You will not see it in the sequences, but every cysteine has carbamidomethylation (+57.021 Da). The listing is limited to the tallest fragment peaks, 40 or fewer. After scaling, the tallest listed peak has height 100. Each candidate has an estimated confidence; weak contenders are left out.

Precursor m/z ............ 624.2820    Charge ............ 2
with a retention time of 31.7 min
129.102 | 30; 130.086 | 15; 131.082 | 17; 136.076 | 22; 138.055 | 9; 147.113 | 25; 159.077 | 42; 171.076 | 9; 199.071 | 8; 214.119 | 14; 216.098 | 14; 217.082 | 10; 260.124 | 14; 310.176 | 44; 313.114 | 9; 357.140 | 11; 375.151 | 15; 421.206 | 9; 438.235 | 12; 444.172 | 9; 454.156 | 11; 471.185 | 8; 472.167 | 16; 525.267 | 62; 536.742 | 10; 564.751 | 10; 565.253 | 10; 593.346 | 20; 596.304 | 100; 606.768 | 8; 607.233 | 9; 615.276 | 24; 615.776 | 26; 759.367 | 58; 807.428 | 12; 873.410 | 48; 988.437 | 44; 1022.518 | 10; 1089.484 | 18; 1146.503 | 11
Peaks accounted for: 147.113 y1 +K, 310.176 y2 +Y, 438.235 y3 +Q, 525.267 y4 +S, 596.304 y5 +A, 759.367 y6 +Y, 873.410 y7 +N, 988.437 y8 +D, 1089.484 y9 +T, 1146.503 y10 +G, 159.077 b2 +TG, 260.124 b3 +T, 375.151 b4 +D, 129.102 y1-18, 130.086 y1-17, 421.206 y3-17, 564.751 y10-18^2, 357.140 b4-18, 471.185 b5-18, 472.167 b5-17, 131.082 a2, 615.276 prec-18^2, 199.071 internal TD-18, 216.098 internal SQ, 217.082 internal TD, 136.076 Y immonium, 565.253 y10-18^2 isotope, 615.776 prec-18^2 isotope
Sequences that fit:
#1 TGTDNYASQYK: 0.99
PTMs: none; Formula: C53H78N14O21; Calculated monoisotopic mass: 1246.5466 Da; Precursor error: +2.3 ppm; Explained intensity: 85%; Bond coverage: 10 of 10; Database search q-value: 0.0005; Precursor neutral mass: 1246.549 Da

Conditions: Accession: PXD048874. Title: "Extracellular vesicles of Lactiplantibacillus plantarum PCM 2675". The sample: organism: Lactiplantibacillus plantarum; strain: PCM 2675; material: extracellular vesicles; medium: MRS agar. The protease here was trypsin. Measurements were performed with Q Exactive HF as the instrument.